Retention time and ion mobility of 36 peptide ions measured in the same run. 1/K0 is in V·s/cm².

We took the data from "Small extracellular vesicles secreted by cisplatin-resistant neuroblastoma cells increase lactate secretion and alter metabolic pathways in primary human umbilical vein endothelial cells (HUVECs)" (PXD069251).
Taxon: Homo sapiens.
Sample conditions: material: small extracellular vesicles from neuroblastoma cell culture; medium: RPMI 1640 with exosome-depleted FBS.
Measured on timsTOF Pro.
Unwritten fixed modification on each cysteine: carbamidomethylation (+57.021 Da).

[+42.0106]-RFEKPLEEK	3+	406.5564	14.0	0.749
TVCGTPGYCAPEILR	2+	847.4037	31.5	1.072
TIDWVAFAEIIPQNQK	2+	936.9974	53.6	1.133
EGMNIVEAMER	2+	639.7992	34.4	0.912
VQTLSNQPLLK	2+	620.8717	24.7	0.935
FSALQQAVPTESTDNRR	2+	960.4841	22.0	1.124
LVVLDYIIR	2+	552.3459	47.5	0.878
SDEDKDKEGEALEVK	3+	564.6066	11.3	0.840
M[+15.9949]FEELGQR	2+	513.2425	17.4	0.814
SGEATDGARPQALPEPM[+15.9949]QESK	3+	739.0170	16.3	0.871
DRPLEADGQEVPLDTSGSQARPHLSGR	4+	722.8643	23.0	1.002
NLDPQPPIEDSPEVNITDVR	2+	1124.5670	38.4	1.201
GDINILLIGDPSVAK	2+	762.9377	45.5	1.016
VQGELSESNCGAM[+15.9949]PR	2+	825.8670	12.9	1.007
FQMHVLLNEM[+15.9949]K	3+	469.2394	26.8	0.773
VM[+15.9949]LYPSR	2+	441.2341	17.1	0.823
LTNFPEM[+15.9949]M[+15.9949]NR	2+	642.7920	16.6	0.906
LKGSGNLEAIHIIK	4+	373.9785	23.0	0.757
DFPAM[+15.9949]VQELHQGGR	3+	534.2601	23.2	0.814
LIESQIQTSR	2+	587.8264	16.9	0.885
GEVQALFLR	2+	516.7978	34.4	0.855
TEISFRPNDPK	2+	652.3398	17.1	0.932
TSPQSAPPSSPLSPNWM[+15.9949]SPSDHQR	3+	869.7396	28.0	1.049
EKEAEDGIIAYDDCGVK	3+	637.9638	23.8	0.838
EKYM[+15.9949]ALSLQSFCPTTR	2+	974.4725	32.5	1.148
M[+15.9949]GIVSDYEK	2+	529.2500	16.3	0.868
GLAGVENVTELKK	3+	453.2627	22.8	0.730
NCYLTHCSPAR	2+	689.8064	11.2	0.970
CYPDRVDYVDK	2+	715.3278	16.9	0.970
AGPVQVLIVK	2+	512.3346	30.6	0.833
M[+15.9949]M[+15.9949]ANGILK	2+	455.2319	13.0	0.811
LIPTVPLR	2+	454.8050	31.2	0.809
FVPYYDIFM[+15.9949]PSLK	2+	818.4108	49.4	1.072
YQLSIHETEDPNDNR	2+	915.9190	19.9	1.084
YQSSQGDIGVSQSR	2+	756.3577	13.2	0.984
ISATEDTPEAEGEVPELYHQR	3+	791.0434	28.1	1.019